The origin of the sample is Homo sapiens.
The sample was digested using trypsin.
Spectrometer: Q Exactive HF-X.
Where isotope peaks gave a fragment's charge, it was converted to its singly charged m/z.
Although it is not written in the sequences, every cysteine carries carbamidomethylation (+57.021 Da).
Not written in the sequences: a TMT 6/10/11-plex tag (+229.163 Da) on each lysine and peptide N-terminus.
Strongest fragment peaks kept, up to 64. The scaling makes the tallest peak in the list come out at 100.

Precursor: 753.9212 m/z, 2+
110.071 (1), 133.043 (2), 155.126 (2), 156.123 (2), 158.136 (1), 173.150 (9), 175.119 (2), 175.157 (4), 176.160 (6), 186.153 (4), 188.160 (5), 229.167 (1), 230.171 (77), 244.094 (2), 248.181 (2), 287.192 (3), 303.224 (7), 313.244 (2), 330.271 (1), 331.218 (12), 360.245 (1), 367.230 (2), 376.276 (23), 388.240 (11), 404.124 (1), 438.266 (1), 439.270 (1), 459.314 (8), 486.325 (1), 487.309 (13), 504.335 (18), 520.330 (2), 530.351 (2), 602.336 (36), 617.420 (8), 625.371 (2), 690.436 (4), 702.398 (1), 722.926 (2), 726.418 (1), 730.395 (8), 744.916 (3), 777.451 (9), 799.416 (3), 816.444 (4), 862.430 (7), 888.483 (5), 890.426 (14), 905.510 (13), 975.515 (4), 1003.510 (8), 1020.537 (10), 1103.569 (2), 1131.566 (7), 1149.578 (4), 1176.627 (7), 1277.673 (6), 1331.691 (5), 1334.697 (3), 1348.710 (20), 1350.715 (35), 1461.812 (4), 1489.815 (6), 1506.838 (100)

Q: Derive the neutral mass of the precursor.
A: Neutral mass: 1505.828 Da; formula: (m/z − 1.00728) × 2.

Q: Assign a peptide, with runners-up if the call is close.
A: TGVDQCIQK (0.99)

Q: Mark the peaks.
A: prec (1506.838), tag ion (230.171), b4 (602.336), y1 (376.276), y2 (504.335), b6 (890.426), y5 (905.510), b3 (487.309), b1 (331.218), b2 (388.240), y6 (1020.537), y4 (777.451), y3 (617.420), a3 (459.314), b7 (1003.510), b5 (730.395), y8 (1176.627), b8 (1131.566), a1 (303.224), a6 (862.430), y5-NH3 (888.483), a7 (975.515), prec-H2O++ (744.916), Imm-C(cam) (133.043), a8 (1103.569), DQC internal (404.124), y2-H2O (486.325), a2 (360.245), a5 (702.398)